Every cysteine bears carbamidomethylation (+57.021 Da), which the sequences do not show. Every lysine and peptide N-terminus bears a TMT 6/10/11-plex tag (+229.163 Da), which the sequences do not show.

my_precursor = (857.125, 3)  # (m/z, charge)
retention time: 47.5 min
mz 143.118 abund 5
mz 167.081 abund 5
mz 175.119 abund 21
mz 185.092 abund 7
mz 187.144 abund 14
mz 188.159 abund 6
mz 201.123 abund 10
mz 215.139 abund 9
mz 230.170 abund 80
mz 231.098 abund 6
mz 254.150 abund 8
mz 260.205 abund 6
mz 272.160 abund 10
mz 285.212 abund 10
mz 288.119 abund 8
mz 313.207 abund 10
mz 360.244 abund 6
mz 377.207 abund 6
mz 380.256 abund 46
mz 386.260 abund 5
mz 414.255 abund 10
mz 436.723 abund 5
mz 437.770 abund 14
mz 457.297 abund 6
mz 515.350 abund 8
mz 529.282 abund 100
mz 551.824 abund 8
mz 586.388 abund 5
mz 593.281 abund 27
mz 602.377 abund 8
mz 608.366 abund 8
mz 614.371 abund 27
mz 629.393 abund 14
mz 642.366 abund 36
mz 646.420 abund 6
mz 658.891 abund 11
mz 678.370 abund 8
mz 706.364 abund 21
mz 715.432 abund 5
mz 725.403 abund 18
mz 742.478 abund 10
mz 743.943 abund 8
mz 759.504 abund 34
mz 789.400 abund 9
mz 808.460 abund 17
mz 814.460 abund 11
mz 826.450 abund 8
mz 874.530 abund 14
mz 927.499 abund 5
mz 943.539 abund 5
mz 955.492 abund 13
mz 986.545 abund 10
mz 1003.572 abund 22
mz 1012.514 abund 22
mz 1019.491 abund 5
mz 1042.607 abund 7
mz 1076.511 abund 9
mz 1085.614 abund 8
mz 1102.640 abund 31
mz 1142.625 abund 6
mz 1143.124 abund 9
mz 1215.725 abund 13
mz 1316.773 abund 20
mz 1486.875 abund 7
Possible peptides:
1) M(ox)TDIM(ox)TEGITIVEDINKR - near certain, 99%
Modifications: oxidation on M1 and oxidation on M5
Elemental formula: C103[13C]8H191N25[15N]2O37S2
Calculated monoisotopic mass: 2568.3545 Da
Intensity explained: 76%
Bond coverage: 14 of 17
Protein match: Syntaxin-binding protein 1 (Stxbp1, P61765)
Position in protein: 47-64
Taxon: Rattus norvegicus
Observed mass: 2568.353 Da
Stretches of unproven order: T2-D3, M5-T6, N16-K17
Peak identities:
- y1 +R, 175.119
- y3 +NK, 646.420
- y4 +I, 759.504
- y4 2+, 380.256
- y5 +D, 874.530
- y5 2+, 437.770
- y6 +E, 1003.572
- y7 +V, 1102.640
- y7 2+, 551.824
- y8 +I, 1215.725
- y8 2+, 608.366
- y9 +T, 1316.773
- y9 2+, 658.891
- y10 2+ +I, 715.432
- y11 +G, 1486.875
- y11 2+, 743.943
- y12 2+ +E, 808.460
- b1 +M(ox), 377.207
- b3 +TD, 593.281
- b4 +I, 706.364
- y2-NH3, 515.350
- y3-NH3, 629.393
- y4-NH3, 742.478
- y6-NH3, 986.545
- y7-NH3, 1085.614
- b2-CH4SO, 414.255
- b3-CH4SO, 529.282
- b4-CH4SO, 642.366
- b5-CH4SO, 789.400
- b7-CH4SO, 1019.491
- b8-CH4SO, 1076.511
- a4, 678.370
- int IT-CO, 187.144
- int IT, 215.139
- int TE, 231.098
- int GIT-H2O, 254.150
- int GIT, 272.160
- int TEG, 288.119
- cleaved tag, 230.170

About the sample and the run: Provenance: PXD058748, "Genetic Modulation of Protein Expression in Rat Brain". This one is from Rattus norvegicus. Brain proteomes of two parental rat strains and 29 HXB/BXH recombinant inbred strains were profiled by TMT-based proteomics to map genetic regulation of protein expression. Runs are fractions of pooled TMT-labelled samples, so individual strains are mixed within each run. Sample conditions: material: whole brain. The protease here was trypsin. The instrument was Orbitrap Fusion, and the fragmentation method was HCD.